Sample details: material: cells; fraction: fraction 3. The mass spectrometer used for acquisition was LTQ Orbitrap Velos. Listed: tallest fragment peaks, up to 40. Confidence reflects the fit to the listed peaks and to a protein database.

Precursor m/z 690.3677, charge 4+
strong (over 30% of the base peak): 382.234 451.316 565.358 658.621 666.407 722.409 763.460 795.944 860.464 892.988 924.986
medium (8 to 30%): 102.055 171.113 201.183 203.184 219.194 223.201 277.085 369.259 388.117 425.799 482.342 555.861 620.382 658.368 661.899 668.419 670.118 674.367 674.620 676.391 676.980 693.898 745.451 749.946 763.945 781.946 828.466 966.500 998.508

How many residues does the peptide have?
A total of 15 residues.

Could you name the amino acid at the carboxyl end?
The residue is lysine (K).

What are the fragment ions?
{"y4": 763.46, "y4^2": 382.23, "y2": 565.36, "b7^2": 722.41, "b9^2": 860.46, "b10^2": 924.99, "y1": 451.32, "b8^2": 795.94, "y3": 666.41, "b6^2": 693.90, "b2^2": 425.80, "b3^2": 482.34, "b1^2": 369.26, "parent-CH4SO^4+i": 674.62, "b5^2": 620.38, "y4-H2O": 745.45, "parent-CH4SO^4": 674.37, "b4^2": 555.86, "internal M(+15.99)E": 277.09, "b11^2": 998.51, "imm(E)": 102.06}

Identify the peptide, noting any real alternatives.
(+304.21)-K(+304.21)ILM(+15.99)EM(+15.99)GFEEM(+15.99)PTNK(+304.21) (99%)

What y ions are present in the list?
y1, y2, y3 and y4.

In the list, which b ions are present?
b1, b2, b3, b4, b5, b6, b7, b8, b9, b10 and b11.

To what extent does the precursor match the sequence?
The theoretical value, m/z 690.3703, yields a relative error of -3.7 ppm.

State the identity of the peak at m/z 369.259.
The annotation at m/z 369.259 is b1^2, which stands for the first residue (K), charge 2+.